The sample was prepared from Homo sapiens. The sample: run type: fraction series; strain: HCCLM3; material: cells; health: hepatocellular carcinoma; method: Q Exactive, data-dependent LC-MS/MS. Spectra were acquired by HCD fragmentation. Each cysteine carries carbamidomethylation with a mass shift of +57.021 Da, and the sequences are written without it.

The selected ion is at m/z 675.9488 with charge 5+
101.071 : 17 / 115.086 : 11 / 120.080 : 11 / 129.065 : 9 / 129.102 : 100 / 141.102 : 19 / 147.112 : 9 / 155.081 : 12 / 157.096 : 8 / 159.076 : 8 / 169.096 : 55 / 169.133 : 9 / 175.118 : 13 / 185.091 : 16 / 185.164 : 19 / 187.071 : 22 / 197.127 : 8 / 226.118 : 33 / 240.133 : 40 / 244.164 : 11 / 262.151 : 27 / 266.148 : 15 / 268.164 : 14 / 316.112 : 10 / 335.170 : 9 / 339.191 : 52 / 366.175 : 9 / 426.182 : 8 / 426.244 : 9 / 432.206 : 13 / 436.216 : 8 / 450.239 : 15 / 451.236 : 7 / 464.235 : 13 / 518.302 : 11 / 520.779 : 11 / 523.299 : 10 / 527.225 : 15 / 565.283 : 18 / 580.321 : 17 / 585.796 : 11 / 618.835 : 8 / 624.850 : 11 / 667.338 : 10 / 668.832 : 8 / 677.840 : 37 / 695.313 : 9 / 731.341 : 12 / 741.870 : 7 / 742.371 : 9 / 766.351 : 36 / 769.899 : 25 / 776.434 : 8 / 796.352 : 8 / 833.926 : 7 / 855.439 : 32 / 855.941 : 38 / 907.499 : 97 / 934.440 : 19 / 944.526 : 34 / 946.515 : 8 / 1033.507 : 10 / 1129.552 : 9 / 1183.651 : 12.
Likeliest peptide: GAPSPGVLGPHASEPQLAPPACTPAAPAVPGPPGPR, fairly high, 90%
Molecular formula: C150H235N43O44S
Intensity explained: 40%
Species: Homo sapiens
Neutral mass: 3374.708 Da
Peak identities: 175.12 is y1; 426.24 is y4; 523.30 is y5; 262.15 is y5++; 580.32 is y6; 339.19 is y7++; 776.43 is y8; 944.53 is y10; 1183.65 is y13; 855.44 is y18++; 129.07 is b2; 226.12 is b3; 677.84 is b15++; 741.87 is b16++; 833.93 is b18++; 668.83 is b15-H2O++; 101.07 is a2; 240.13 is PAA internal; 266.15 is APP internal; 268.16 is LGP internal; 426.18 is PPAC internal; 527.23 is PPACT internal; 742.37 is b16++ isotope; 855.94 is y18++ isotope